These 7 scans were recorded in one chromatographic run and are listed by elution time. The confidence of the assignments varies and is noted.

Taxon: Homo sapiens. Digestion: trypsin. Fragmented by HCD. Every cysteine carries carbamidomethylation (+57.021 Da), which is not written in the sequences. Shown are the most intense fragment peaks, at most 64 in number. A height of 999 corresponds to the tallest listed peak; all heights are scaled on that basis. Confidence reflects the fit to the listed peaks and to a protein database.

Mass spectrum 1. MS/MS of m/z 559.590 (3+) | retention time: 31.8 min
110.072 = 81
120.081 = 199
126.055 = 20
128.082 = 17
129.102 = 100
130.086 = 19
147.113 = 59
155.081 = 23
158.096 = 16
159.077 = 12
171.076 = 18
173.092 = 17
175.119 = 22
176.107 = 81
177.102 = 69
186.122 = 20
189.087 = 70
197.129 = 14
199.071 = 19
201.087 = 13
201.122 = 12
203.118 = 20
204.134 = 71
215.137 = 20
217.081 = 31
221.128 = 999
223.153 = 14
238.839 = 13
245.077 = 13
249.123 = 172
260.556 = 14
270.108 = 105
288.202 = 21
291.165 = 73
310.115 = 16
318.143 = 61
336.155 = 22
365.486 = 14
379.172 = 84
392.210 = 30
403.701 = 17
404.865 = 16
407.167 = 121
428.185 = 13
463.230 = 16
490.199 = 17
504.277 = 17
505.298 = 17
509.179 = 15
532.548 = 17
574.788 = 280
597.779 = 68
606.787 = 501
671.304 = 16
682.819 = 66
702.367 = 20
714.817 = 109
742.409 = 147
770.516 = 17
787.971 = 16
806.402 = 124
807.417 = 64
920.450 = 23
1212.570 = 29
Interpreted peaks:
imm(H): 110.07
imm(F): 120.08
y1-H2O: 129.10
y1-NH3: 130.09
y1: 147.11
PG internal: 155.08
TS-H2O internal: 171.08
y2-H2O: 186.12
TS internal: 189.09
LT-H2O internal: 197.13
SE-H2O internal: 199.07
y2: 204.13
LT internal: 215.14
SE internal: 217.08
a2: 221.13
b2: 249.12
PGD internal: 270.11
y3: 291.17
GDH internal: 310.12
b3-H2O: 318.14
b3: 336.16
y4: 392.21
y8²⁺: 403.70
PGDH internal: 407.17
y9-H2O²⁺: 463.23
y5: 505.30
y12-CH4SO²⁺: 574.79
y12-H2O²⁺: 597.78
y12²⁺: 606.79
y13²⁺: 671.30
y14²⁺: 714.82
y8-CH4SO: 742.41
y8: 806.40
y12: 1212.57
Putative IDs:
#1 TFSEPGDHPGM(+15.99)LTSGK | near certain
Observed mass: 1675.748 Da
Residues the ladder does not order: T1-F2, P5-H8, P9-M11

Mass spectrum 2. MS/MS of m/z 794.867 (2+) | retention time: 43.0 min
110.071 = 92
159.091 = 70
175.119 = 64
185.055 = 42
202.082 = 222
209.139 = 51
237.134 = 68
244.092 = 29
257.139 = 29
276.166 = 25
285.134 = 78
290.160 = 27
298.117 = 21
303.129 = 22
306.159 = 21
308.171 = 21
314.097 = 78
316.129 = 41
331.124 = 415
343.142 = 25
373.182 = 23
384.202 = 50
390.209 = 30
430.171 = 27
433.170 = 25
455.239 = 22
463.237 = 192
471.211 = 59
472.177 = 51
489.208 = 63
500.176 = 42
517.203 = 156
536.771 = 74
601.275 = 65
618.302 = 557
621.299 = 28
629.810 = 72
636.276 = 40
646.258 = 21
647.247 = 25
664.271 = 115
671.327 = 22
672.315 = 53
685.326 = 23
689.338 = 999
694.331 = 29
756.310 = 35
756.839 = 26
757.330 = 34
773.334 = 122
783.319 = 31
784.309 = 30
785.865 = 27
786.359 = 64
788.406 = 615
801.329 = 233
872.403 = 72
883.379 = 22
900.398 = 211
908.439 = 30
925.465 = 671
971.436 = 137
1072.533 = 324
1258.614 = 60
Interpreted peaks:
imm(H): 110.07
imm(W): 159.09
y1: 175.12
b2-NH3: 185.06
b2: 202.08
HV-CO internal: 209.14
HV internal: 237.13
NE internal: 244.09
FH-CO internal: 257.14
y2: 276.17
FH internal: 285.13
EW-H2O internal: 298.12
a3: 303.13
HVA internal: 308.17
b3-NH3: 314.10
EW internal: 316.13
b3: 331.12
PMN internal: 343.14
y3-NH3: 373.18
FHV internal: 384.20
y3: 390.21
NEW internal: 430.17
FHVA internal: 455.24
y8²⁺: 463.24
WFH internal: 471.21
a4: 489.21
b4-NH3: 500.18
b4: 517.20
y9²⁺: 536.77
y5-NH3: 601.28
y5: 618.30
y10-NH3²⁺: 621.30
y10²⁺: 629.81
a5: 636.28
b5-H2O: 646.26
b5-NH3: 647.25
b5: 664.27
y6-H2O: 671.33
y6-NH3: 672.32
y11-H2O²⁺: 685.33
y6: 689.34
y11²⁺: 694.33
a6: 773.33
b6-H2O: 783.32
b6-NH3: 784.31
parent-H2O²⁺: 785.87
parent-NH3²⁺: 786.36
y7: 788.41
b6: 801.33
a7: 872.40
b7-NH3: 883.38
b7: 900.40
y8-NH3: 908.44
y8: 925.47
b8: 971.44
y9: 1072.53
y10: 1258.61
Putative IDs:
#1 SNEWFHVAPMNTR | near certain
Observed mass: 1587.719 Da
Residues the ladder does not order: S1-N2, P9-M10

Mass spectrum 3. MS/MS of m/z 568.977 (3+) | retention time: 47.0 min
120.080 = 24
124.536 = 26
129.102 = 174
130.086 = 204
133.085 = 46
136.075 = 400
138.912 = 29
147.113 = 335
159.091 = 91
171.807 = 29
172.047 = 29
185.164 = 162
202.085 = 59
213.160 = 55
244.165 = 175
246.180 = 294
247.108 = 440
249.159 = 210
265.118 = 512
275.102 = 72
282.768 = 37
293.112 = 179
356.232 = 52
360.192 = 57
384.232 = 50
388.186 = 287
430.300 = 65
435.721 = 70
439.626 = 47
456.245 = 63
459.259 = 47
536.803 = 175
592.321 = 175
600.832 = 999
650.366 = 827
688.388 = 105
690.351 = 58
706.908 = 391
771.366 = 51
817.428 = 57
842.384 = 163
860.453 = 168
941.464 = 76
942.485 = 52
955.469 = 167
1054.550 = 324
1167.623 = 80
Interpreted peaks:
y1-H2O: 129.10
y1-NH3: 130.09
imm(Y): 136.08
y1: 147.11
LV-CO internal: 185.16
LV internal: 213.16
y2: 246.18
a2: 265.12
b2-H2O: 275.10
b2: 293.11
VQR internal: 384.23
b3-H2O: 388.19
y4: 430.30
y9²⁺: 536.80
y10-NH3²⁺: 592.32
y10²⁺: 600.83
y11²⁺: 650.37
y6: 688.39
y12²⁺: 706.91
y7: 817.43
Putative IDs:
#1 EYLVQRVEEEALVK | near certain
Observed mass: 1703.909 Da
Residues the ladder does not order: E1-Y2, R6-V7, A11-L12

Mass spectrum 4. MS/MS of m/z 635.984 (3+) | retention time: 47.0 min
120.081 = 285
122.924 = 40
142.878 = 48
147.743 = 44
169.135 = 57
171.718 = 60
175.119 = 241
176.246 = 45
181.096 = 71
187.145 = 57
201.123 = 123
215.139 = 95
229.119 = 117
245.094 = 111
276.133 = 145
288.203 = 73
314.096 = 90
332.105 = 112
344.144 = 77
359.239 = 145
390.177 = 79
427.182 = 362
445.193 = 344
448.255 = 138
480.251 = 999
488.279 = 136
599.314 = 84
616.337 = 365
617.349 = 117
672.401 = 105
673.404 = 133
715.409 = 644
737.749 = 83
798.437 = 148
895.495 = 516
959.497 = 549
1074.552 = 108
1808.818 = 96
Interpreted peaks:
imm(F): 120.08
y1: 175.12
TI-CO internal: 187.15
a2: 201.12
TI internal: 215.14
b2: 229.12
PM(+15.99) internal: 245.09
FQ internal: 276.13
y2: 288.20
b3: 344.14
y3: 359.24
FQN internal: 390.18
b4-H2O: 427.18
b4: 445.19
y8-CH4SO²⁺: 448.26
y8²⁺: 480.25
y4: 488.28
y5-NH3: 599.31
y5: 616.34
y6: 715.41
y8-CH4SO: 895.50
y8: 959.50
Putative IDs:
#1 IDDTIFQNPM(+15.99)VQEAIR | near certain
Observed mass: 1904.930 Da
Residues the ladder does not order: I1-D2, I5-N8, P9-M10

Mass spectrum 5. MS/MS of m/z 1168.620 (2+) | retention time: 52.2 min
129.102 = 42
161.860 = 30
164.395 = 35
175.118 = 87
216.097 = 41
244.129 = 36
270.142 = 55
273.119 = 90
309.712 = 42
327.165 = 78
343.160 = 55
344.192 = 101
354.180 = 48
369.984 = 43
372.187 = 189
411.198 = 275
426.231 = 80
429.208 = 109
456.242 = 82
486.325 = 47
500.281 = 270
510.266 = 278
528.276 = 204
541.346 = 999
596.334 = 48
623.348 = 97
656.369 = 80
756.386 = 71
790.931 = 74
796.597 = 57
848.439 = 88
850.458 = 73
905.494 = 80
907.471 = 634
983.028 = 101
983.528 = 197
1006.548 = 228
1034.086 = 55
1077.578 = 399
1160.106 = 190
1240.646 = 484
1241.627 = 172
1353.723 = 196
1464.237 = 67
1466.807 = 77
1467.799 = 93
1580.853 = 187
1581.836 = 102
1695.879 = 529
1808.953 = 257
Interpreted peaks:
y1: 175.12
b3: 216.10
b4: 273.12
LN(+0.98)N internal: 343.16
a5: 344.19
b5-H2O: 354.18
b5: 372.19
b6-H2O: 411.20
b6: 429.21
LN(+0.98)NL internal: 456.24
a7: 500.28
b7-H2O: 510.27
b7: 528.28
y5: 541.35
b8-H2O: 623.35
y6: 656.37
b9: 756.39
y15²⁺: 790.93
y16²⁺: 848.44
y8: 850.46
y9: 907.47
y19²⁺: 983.03
y19²⁺ 13C: 983.53
y10: 1006.55
y11: 1077.58
parent-NH3²⁺: 1160.11
y12: 1240.65
y13: 1353.72
y14: 1466.81
y14 13C: 1467.80
y15: 1580.85
y16: 1695.88
y17: 1808.95
Putative IDs:
#1 SGAGVGVLN(+0.98)NLLYAVGGHDGPLVR | near certain
Observed mass: 2335.225 Da
Residues the ladder does not order: S1-A3, G17-H18, G20-V23

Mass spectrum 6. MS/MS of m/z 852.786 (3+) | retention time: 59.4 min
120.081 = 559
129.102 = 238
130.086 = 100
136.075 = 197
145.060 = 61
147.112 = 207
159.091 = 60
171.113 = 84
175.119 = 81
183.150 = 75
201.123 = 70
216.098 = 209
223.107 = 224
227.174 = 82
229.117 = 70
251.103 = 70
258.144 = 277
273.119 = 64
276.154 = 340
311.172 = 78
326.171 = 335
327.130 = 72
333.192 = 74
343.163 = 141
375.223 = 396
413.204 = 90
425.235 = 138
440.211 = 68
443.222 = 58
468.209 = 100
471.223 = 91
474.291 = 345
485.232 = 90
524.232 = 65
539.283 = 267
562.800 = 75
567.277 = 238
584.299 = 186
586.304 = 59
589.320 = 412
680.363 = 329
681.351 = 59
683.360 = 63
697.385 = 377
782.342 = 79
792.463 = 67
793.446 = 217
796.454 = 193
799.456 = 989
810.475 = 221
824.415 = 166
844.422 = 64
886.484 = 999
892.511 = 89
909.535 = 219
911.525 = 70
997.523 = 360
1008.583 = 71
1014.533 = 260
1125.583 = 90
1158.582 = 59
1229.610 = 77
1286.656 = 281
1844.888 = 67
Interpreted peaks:
imm(F): 120.08
y1-H2O: 129.10
y1-NH3: 130.09
GS internal: 145.06
y1: 147.11
b2: 171.11
EV-CO internal: 201.12
SQ internal: 216.10
LL internal: 227.17
EV internal: 229.12
y2-H2O: 258.14
GSQ internal: 273.12
y2: 276.15
PID internal: 326.17
y3: 375.22
SPID internal: 413.20
b5-NH3: 468.21
y4: 474.29
b5: 485.23
y10-H2O²⁺: 562.80
b6-NH3: 567.28
b6: 584.30
y5: 589.32
b7-NH3: 680.36
b7: 697.39
b8-H2O: 792.46
b8-NH3: 793.45
y7: 799.46
b8: 810.48
y8: 886.48
b9-NH3: 892.51
b9: 909.54
y9-NH3: 997.52
y9: 1014.53
y10-NH3: 1125.58
y12: 1286.66
Putative IDs:
#1 LGANEVLLVVGGFGSQQSPIDVVEK isolated at M+1 | toss-up
#2 LGANEVLLVVGGFGSQ(+0.98)QSPIDVVEK | long shot
Observed mass: 2555.336 Da (M+1 peak)

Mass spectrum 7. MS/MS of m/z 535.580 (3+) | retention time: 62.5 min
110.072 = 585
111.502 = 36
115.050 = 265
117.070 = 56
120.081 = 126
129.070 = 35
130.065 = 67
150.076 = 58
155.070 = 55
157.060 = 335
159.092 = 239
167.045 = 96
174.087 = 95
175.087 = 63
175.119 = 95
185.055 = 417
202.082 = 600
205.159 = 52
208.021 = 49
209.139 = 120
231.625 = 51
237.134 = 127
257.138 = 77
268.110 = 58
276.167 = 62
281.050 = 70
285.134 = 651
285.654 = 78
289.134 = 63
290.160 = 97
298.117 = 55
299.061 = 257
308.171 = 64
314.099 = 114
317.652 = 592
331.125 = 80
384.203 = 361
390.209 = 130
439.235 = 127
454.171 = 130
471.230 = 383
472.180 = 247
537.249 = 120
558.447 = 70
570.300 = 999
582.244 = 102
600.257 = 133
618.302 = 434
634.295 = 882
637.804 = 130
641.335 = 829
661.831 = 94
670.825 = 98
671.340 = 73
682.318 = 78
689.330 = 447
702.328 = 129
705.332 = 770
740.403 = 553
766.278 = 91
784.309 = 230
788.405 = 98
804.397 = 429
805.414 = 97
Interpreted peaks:
imm(H): 110.07
imm(F): 120.08
imm(W): 159.09
a2: 174.09
y1: 175.12
b2-NH3: 185.06
b2: 202.08
HV-CO internal: 209.14
HV internal: 237.13
FH-CO internal: 257.14
y2: 276.17
FH internal: 285.13
y5-CH4SO²⁺: 285.65
HVA internal: 308.17
b3-NH3: 314.10
y5²⁺: 317.65
b3: 331.13
FHV internal: 384.20
y3: 390.21
y8-CH4SO²⁺: 439.24
y8²⁺: 471.23
y4: 537.25
y5-CH4SO: 570.30
EWFH internal: 600.26
y5: 634.30
y10²⁺: 637.80
y6-CH4SO: 641.34
y11²⁺: 702.33
y6: 705.33
y7-CH4SO: 740.40
b6-NH3: 784.31
y7: 804.40
Putative IDs:
#1 SNEWFHVAPM(+15.99)NTR | near certain
Observed mass: 1603.718 Da
Residues the ladder does not order: S1-N2, W4-F5